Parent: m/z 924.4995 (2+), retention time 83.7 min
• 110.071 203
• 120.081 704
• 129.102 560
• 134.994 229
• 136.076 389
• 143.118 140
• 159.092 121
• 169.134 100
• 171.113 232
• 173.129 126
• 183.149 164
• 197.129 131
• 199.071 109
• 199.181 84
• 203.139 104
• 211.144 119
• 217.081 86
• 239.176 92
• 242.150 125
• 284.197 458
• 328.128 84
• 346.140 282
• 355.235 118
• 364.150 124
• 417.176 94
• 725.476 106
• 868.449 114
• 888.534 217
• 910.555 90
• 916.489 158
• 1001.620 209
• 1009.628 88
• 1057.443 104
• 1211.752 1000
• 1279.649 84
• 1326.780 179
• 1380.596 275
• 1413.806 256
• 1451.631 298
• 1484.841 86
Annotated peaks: 120.081 -> imm F; 136.076 -> imm Y; 143.118 -> int(VA-CO); 169.134 -> int(PV-CO); 171.113 -> int(VA); 183.149 -> int(PI-CO); 197.129 -> int(PV); 199.071 -> b2-H2O; 203.139 -> y2; 211.144 -> int(PI); 217.081 -> b2; 242.150 -> int(AVA); 284.197 -> y3-H2O; 346.140 -> b3-H2O; 355.235 -> y4-H2O; 364.150 -> b3; 417.176 -> b4-H2O; 725.476 -> y7; 888.534 -> y8; 1001.620 -> y9; 1211.752 -> y11; 1279.649 -> b11; 1326.780 -> y12; 1413.806 -> y13; 1484.841 -> y14
Peptide: ESFASDPILYRPVAVAL, 99%
Elemental formula: C86H134N20O25; Monoisotopic mass: 1846.9829 Da; Precursor mass error: +0.8 ppm; Explained intensity: 68%; Bond coverage: 10 of 16; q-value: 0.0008; Protein match: Pyruvate kinase PKM (PKM, P14618); Order not shown by the fragments: E1-S2, P7-I8, P12-V15, A16-L17

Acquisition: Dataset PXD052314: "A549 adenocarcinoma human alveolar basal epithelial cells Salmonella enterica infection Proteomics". Species in the dataset: Escherichia coli and Homo sapiens. Sample conditions: strain: A549; material: cells. These are peptides measured without any protease digest. Instrument and fragmentation method: Orbitrap Exploris 480, HCD.